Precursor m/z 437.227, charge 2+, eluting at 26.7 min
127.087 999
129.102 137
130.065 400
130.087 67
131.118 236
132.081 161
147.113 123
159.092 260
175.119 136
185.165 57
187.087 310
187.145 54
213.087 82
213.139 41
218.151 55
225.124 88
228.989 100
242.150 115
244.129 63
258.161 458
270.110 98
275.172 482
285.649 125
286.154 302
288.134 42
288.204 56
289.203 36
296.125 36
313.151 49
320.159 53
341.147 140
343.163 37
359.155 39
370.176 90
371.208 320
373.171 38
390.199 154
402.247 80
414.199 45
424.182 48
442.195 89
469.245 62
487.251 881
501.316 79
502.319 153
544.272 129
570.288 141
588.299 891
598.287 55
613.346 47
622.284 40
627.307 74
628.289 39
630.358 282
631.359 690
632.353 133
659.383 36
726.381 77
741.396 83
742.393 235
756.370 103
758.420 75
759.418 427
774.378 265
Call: VWTPDGAK
Probability: 99%
Could also be: none found
PTMs: none
Chemical formula: C40H60N10O12
Monoisotopic mass: 872.4392 Da
Backbone bonds with an ion: 7 of 7
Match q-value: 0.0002
Neutral mass: 872.439 Da
Stretches of unproven order: none
Fragment annotation: y1-H2O 129.102, y1-NH3 130.087, y1 147.113, immonium W 159.092, y4-NH3++ 187.087, internal PD 213.087, y2 218.151, y5++ 244.129, a2 258.161, internal PDG 270.110, y3 275.172, y6-H2O++ 285.649, b2 286.154, internal WT 288.134, internal PDGA 341.147, y4-NH3 373.171, y4 390.199, y5-H2O 469.245, y5 487.251, y6-H2O 570.288, y6 588.299, y7-H2O 756.370, y7 774.378

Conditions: Experimental condition: organism: Metallosphaera javensis; material: whole cells; treatment: none (host monoculture). The peptides come from proteins digested with trypsin. Note that the data were acquired on Orbitrap Exploris 480 with HCD fragmentation.